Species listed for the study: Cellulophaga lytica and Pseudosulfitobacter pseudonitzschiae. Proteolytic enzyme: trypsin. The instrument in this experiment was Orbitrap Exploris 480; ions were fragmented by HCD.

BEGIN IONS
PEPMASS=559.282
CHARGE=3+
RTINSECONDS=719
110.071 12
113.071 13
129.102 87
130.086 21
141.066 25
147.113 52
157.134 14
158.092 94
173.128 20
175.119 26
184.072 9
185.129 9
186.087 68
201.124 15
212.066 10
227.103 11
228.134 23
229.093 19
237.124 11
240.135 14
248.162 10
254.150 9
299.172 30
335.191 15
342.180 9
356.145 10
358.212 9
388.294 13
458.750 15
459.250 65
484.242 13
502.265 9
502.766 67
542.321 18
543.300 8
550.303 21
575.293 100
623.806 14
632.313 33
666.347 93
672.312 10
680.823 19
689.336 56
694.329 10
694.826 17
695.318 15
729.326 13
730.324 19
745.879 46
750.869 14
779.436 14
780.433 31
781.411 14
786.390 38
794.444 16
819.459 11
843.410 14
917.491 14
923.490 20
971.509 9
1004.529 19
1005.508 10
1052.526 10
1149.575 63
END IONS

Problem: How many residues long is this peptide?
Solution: 15 amino acid residues.

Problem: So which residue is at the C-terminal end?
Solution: Lysine (K).

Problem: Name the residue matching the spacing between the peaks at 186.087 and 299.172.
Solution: The gap equals 113.085 and corresponds to leucine or isoleucine (L/I), which has a residue mass of 113.084.

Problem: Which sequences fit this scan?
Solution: NAINNPEEKPAYSTK
Probability: 99%

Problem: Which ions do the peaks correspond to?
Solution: y1-H2O (129.102), y1-NH3 (130.086), y1 (147.113), int. AI-CO (157.134), a2 (158.092), int. AI (185.129), b2 (186.087), int. PE (227.103), int. IN (228.134), int. NN (229.093), y2 (248.162), b3 (299.172), y3 (335.191), int. INN (342.180), int. PEE (356.145), int. PEEK (484.242), y10++ (575.293), y11-NH3++ (623.806), y11++ (632.313), y6 (666.347), y12-NH3++ (680.823), y12++ (689.336), y13++ (745.879), y7 (794.444), y8 (923.490), y9 (1052.526), y10 (1149.575)

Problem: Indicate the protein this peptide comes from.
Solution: Redoxin domain protein (Celly_2267, F0RG96, Cellulophaga lytica), residues 346 to 360.